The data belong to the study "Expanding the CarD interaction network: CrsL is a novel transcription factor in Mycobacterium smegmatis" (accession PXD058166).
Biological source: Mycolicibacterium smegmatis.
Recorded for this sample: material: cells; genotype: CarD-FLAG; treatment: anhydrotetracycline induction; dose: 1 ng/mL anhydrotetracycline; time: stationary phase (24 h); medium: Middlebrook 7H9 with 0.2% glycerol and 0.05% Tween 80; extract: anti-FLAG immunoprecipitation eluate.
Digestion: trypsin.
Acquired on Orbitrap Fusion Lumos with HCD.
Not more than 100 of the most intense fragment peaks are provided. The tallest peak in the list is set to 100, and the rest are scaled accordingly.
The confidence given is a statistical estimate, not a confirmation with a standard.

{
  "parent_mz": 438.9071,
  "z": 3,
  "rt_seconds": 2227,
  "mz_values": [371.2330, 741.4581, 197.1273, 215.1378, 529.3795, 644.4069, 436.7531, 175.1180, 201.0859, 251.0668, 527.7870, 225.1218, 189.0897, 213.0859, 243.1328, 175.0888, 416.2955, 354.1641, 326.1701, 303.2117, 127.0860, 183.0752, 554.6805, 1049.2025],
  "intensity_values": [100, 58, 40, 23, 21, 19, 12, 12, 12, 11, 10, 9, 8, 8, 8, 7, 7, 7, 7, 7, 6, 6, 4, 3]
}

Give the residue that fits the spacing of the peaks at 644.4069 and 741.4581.
The two peaks differ by 97.0512; this matches proline (P), residue mass 97.0528.

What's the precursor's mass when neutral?
1313.699 Da, which is the difference m/z − 1.00728 multiplied by 3.

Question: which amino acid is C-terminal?
Arginine, R.

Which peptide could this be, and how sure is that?
ELEAMPDLIKR (confidence 0.99)

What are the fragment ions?
175.12 = y1, 183.08 = internal-EA-H2O, 201.09 = internal-EA, 213.09 = internal-PD, 215.14 = a2, 225.12 = b2-H2O, 243.13 = b2, 303.21 = y2, 326.17 = internal-PDL, 354.16 = b3-H2O, 371.23 = y6^2, 416.30 = y3, 436.75 = y7^2, 527.79 = y9-H2O^2, 529.38 = y4, 644.41 = y5, 741.46 = y6

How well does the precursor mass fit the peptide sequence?
Since the calculated m/z is 438.9077, the error works out to -1.4 ppm.

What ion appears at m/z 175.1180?
m/z: 175.1180 | Ion: y1 | Description: the last residue (R), charge 1+

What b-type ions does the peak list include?
b2.